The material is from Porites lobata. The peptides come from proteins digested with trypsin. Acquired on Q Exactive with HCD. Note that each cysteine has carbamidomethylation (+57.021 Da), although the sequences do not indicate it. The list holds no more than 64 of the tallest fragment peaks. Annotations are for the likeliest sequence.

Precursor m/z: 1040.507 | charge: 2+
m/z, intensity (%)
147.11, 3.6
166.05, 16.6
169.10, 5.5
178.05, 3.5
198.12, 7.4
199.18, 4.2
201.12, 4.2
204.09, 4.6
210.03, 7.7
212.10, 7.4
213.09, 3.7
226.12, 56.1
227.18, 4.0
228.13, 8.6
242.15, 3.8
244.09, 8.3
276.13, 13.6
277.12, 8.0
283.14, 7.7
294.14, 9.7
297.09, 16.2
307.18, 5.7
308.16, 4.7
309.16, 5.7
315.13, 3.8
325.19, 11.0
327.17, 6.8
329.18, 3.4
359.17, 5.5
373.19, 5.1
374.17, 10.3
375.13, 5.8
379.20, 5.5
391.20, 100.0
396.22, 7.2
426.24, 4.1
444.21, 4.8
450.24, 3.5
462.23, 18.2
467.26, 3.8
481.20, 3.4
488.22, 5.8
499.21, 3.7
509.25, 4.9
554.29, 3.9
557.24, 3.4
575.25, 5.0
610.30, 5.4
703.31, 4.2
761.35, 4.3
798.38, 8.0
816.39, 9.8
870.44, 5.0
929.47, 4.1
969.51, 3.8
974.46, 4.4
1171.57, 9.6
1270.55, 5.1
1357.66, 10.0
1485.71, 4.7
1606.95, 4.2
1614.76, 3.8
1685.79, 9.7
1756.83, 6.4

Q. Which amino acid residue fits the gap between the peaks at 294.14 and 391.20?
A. The two peaks differ by 97.06; this matches proline (P), residue mass 97.05.

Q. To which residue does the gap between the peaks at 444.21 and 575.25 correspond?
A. Gap of 131.04 observed, consistent with residue mass 131.04 for methionine (M).

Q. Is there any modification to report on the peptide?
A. No modifications to list.

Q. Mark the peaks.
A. 294.14 (y2), 391.20 (y3), 462.23 (y4), 201.12 (b2), 329.18 (b3), 444.21 (b4), 575.25 (b5), 703.31 (b6), 816.39 (b7), 929.47 (b8), 276.13 (y2-H2O), 277.12 (y2-NH3), 373.19 (y3-H2O), 374.17 (y3-NH3), 557.24 (b5-H2O), 798.38 (b7-H2O), 315.13 (NEA internal), 375.13 (QDM internal), 488.22 (LQDM internal)

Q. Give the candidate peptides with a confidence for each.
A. SLQDMQLIEVNEAFAPQF (99%)

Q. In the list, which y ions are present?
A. y2, y3 and y4.

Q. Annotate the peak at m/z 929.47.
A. m/z 929.47 is b8: the first 8 residues (SLQDMQLI), charge 1+.